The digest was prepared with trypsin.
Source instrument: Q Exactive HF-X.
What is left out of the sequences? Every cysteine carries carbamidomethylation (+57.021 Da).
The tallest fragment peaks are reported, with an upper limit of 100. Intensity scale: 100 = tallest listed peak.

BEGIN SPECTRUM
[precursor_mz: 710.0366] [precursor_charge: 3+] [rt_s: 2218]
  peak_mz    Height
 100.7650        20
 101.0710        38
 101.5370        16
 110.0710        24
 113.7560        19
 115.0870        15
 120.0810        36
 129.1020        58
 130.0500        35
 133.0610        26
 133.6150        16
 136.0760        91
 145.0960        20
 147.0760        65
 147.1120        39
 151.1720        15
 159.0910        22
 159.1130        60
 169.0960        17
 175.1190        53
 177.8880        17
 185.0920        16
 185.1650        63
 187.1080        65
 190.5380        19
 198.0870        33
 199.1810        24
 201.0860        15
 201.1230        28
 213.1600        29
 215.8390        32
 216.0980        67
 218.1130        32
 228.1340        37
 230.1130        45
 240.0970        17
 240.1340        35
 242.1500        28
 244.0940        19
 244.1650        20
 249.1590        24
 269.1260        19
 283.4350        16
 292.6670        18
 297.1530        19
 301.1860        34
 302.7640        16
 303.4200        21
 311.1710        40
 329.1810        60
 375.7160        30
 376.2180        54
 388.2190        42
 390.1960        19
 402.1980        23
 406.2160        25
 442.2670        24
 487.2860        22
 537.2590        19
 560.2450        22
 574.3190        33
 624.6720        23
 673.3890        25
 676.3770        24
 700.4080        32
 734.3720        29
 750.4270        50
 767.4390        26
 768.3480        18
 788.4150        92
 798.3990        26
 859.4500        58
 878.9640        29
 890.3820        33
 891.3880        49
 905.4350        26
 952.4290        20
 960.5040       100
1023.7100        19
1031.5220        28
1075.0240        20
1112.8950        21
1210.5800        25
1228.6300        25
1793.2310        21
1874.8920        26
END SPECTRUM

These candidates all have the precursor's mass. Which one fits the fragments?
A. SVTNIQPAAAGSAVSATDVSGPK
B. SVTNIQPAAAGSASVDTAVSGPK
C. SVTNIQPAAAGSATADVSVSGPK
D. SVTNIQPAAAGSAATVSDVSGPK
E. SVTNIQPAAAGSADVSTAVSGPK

Option C. The b and y ions that match come to 9 for A, 9 for B, 13 for C, 10 for D and 9 for E.

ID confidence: 99%
Ion assignments: y1 +K 147.1120 | y2 +P 244.1650 | y3 +G 301.1860 | y4 +S 388.2190 | y5 +V 487.2860 | y6 +S 574.3190 | y7 +V 673.3890 | y8 +D 788.4150 | y9 +A 859.4500 | y10 +T 960.5040 | y11 +A 1031.5220 | b2 +SV 187.1080 | b4 +TN 402.1980 | y1-H2O 129.1020 | y14-H2O 1228.6300 | y17-H2O^2+ 734.3720 | y18-H2O^2+ 798.3990 | b2-H2O 169.0960 | a2 159.1130 | int AGS-H2O 198.0870 | int AGS 216.0980 | int PAA 240.1340 | int QPA 297.1530 | int PAAA 311.1710 | int TNI 329.1810 | immonium Q 101.0710